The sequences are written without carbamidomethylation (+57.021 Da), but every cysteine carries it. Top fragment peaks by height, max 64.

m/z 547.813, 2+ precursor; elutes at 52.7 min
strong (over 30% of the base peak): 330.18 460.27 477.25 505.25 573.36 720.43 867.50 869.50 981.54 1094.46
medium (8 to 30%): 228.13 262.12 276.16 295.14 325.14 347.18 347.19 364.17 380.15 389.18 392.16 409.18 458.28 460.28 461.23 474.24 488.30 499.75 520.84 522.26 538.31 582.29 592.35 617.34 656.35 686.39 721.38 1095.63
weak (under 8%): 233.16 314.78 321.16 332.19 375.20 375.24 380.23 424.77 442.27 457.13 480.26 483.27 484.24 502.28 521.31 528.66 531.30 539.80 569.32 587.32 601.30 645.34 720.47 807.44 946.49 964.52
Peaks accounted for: 276.16 (y2 +EK), 347.19 (y3 +A), 460.28 (y4 +L), 573.36 (y5 +L), 720.43 (y6 +F), 867.50 (y7 +F), 981.54 (y8 +N), 228.13 (b2 +IN), 375.20 (b3 +F), 522.26 (b4 +F), 442.27 (y4-H2O), 964.52 (y8-NH3), 505.25 (b4-NH3), 617.34 (b5-H2O), 262.12 (internal NF), 521.31 (internal FFLL)
Peptide: INFFLLAEK 99%
Elemental formula: C54H83N11O13; Matched intensity: 43%; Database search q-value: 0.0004; Protein: Probable GTP-binding protein EngB (engB, B8H1E7); Species: Caulobacter vibrioides; Termini: one end was not made by the enzyme

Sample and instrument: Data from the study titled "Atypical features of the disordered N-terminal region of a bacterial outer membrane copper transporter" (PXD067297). Sample: Caulobacter vibrioides NA1000. Digest: trypsin. Instrument | timsTOF Pro.